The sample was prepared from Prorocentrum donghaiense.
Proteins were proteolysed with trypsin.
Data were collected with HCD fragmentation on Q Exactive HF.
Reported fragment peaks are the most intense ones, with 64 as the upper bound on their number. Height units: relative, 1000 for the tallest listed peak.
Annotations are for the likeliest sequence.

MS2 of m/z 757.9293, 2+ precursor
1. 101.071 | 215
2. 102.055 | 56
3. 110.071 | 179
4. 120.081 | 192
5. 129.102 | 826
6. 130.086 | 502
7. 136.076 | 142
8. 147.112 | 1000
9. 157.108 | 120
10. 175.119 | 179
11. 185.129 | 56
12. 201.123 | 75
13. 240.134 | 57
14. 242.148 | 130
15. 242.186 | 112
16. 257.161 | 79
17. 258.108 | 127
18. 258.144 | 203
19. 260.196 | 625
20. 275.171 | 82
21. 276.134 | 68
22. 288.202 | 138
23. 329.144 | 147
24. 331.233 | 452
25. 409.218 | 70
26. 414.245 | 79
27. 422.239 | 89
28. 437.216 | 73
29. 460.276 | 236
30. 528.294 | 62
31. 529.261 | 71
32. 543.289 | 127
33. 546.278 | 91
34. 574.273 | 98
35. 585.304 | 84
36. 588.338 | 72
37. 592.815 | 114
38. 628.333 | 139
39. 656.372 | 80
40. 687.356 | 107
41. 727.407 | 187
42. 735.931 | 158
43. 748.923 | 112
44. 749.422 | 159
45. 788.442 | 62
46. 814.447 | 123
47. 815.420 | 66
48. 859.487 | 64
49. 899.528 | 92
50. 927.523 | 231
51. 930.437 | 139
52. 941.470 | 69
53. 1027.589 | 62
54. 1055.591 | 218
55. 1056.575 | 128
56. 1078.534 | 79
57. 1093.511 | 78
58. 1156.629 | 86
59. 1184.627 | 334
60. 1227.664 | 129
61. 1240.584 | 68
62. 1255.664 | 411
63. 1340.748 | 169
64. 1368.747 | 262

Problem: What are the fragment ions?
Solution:
101.071	imm Q
102.055	imm E
129.102	y1-H2O
130.086	y1-NH3
147.112	y1
185.129	internal-IA
201.123	internal-SL
240.134	internal-KE-H2O
242.148	internal-LQ
242.186	y2-H2O
258.108	internal-QE
258.144	internal-KE
260.196	y2
329.144	internal-QEA
331.233	y3
414.245	b3
460.276	y4
528.294	b9++
543.289	b4
588.338	y5
592.815	b10++
628.333	b11++
656.372	b5
727.407	b6
748.923	parent-H2O++
749.422	parent-NH3++
788.442	y7
814.447	b7
859.487	y8
899.528	a8
927.523	b8
1027.589	a9
1055.591	b9
1156.629	a10
1184.627	b10
1227.664	a11
1255.664	b11
1340.748	y12-H2O
1368.747	b12

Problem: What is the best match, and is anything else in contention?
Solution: RKEEIASLQEALK (confidence 0.99)

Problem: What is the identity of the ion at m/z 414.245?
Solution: m/z 414.245: b3, the first 3 residues (RKE), charge 1+.

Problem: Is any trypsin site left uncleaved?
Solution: Yes; the enzyme missed 2, after R1 and K2.

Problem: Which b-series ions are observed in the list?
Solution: b3, b4, b5, b6, b7, b8, b9, b10, b11 and b12.